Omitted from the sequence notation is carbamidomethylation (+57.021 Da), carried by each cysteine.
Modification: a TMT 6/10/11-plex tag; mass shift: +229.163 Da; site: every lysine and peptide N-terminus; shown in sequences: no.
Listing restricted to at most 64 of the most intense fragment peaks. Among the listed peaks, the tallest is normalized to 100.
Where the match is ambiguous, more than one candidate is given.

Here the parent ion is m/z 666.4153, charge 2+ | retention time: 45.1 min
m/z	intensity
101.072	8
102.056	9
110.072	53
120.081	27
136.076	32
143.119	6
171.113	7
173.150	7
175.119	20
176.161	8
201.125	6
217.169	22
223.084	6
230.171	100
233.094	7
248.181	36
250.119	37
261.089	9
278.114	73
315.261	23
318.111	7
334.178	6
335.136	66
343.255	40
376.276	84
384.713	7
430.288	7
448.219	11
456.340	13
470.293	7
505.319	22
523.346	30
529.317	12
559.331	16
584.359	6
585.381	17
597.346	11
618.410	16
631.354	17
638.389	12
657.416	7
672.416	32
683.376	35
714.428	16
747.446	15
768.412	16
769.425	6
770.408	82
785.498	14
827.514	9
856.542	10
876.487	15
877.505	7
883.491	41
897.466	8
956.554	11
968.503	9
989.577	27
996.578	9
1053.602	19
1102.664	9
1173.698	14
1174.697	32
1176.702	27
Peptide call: LLEEIEK, probability 0.35; alternatively ILEEIEK, probability 0.20; alternatively ILEELEK, probability 0.20; alternatively LLEELEK, probability 0.20
The sequence fits with Ile and with Leu.
Precursor neutral mass: 1330.816 Da
Ions assigned (first sequence): 376.28 y1+, 505.32 y2+, 618.41 y3+, 747.45 y4+, 876.49 y5+, 989.58 y6+, 343.26 b1+, 456.34 b2+, 585.38 b3+, 714.43 b4+, 827.51 b5+, 956.55 b6+, 315.26 a1+, 657.42 prec-H2O++, 102.06 Imm-E, 230.17 tag ion

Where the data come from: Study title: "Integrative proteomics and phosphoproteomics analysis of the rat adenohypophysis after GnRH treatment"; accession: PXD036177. Material from Rattus norvegicus was analysed. Peptides were produced with trypsin as the protease. Precursors were fragmented using HCD; instrument: Q Exactive HF.